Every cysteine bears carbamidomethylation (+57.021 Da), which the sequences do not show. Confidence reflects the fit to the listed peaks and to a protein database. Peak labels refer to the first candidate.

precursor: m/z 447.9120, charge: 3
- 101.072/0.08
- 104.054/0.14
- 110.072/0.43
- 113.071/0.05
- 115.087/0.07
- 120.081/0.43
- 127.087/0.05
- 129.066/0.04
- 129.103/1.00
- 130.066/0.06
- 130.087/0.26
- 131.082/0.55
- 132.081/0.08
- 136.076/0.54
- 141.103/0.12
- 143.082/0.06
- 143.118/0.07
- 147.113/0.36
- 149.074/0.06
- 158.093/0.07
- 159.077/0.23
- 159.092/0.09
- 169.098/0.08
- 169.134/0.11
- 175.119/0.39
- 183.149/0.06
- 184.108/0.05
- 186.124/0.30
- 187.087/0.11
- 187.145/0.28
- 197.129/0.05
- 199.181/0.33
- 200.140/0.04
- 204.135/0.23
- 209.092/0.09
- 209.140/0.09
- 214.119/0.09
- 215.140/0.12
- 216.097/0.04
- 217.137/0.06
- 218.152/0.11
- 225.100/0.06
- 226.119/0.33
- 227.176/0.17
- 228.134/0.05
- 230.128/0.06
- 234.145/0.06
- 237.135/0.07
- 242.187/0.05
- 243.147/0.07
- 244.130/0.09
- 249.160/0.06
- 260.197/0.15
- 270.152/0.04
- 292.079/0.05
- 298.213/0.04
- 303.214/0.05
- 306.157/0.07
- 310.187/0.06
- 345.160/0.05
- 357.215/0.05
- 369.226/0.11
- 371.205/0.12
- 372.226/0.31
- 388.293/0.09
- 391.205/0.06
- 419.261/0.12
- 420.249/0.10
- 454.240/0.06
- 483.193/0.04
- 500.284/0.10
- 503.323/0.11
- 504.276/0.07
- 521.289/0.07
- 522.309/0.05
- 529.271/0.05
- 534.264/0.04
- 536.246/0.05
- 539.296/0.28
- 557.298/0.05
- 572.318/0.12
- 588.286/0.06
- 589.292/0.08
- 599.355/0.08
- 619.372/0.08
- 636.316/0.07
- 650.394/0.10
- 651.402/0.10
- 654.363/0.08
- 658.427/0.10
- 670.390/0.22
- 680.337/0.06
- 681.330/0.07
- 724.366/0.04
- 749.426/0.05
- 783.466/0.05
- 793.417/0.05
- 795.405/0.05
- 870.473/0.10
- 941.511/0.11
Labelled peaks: y1+ = 147.113; y2+ = 260.197; y3+ = 388.293; y4+ = 503.323; y5+ = 650.394; y7+ = 870.473; y8+ = 941.511; b2+ = 159.077; b6+ = 529.271; y1-H2O+ = 129.103; y1-NH3+ = 130.087; y2-H2O+ = 242.187; b5-H2O+ = 454.240; a2+ = 131.082; int(DKL) = 357.215; int(NKAG) = 371.205; F immonium = 120.081; Y immonium = 136.076
Match: SANKAGYFDKLK (very strong, 99%)
Modifications: none | Calculated monoisotopic mass: 1340.7089 Da | Error: +4.0 ppm | Matched intensity: 34% | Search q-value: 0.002 | Protein: Large ribosomal subunit protein uL10 (p0, Q96TJ5) | Residues: 5-16 | Precursor neutral mass: 1340.714 Da | Order not fixed by the main ion series: S1-A2, N3-K4

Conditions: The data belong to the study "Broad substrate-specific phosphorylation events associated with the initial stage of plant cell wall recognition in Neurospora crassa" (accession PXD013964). Sample from Neurospora crassa. Sample details: strain: FGSC 2489; genotype: wild type; medium: Vogel's salts, pre-grown on 2% sucrose; treatment: D-xylose; dose: 2 mM; time: 2 minute. The proteins were cleaved with trypsin. Acquired on Q Exactive.